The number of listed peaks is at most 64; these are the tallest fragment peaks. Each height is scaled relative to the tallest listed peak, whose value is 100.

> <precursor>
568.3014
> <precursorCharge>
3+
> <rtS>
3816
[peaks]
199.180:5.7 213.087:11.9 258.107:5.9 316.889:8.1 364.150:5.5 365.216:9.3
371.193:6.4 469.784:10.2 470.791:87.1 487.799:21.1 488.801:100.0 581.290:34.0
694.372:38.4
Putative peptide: EALQEPDILITDFAK
ID confidence: possible, 60%
Alternatives: none found
Precursor neutral mass: 1701.882 Da
Peaks accounted for: 365.216 (y3), 581.290 (y5), 694.372 (y6), 364.150 (int. TDF), 371.193 (int. LQE)

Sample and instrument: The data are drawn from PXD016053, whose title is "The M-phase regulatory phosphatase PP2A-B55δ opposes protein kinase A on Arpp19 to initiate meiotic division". This one is from Xenopus laevis. Cleaved with trypsin. The data come from Q Exactive Plus.